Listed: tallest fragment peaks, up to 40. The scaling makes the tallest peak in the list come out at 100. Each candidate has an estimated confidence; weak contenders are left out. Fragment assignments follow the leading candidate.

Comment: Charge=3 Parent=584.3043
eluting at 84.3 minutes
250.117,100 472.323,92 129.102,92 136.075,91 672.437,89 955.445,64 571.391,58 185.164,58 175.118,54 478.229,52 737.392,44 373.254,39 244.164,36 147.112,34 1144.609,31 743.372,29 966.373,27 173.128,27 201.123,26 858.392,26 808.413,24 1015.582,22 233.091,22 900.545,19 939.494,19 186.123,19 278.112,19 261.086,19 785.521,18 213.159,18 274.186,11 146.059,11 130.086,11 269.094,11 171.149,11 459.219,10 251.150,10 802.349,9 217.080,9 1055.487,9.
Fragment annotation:
y1 +R: 175.12
y2 +V: 274.19
y3 +V: 373.25
y4 +V: 472.32
y5 +V: 571.39
y6 +T: 672.44
y7 +I: 785.52
y8 +D: 900.55
y9 +D: 1015.58
y10 +E: 1144.61
y14^2: 737.39
b2 +NY: 278.11
b9: 966.37
b2-NH3: 261.09
a2: 250.12
int. TV-CO: 173.13
int. GK: 186.12
int. TV: 201.12
immonium Y: 136.08
Possible peptides: {"NYSGGKEDDITVVVVR": 0.99}
Elemental formula: C75H123N21O27
Calculated mass: 1749.8897 Da
Share of listed intensity explained: 59%
Bond coverage: 11 of 15
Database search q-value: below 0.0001
Protein's organism: Saccharomyces cerevisiae
Measured neutral mass: 1749.891 Da
Residues whose order the peaks leave open: N1-Y2, S3-K6

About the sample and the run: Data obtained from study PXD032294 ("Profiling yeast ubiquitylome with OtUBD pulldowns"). In terms of species, the sample is from Saccharomyces cerevisiae. Sample details: material: whole cell lysate, affinity pulldown eluate; medium: YPD; time: mid-exponential phase. The digest was prepared with trypsin. MS used: Q Exactive.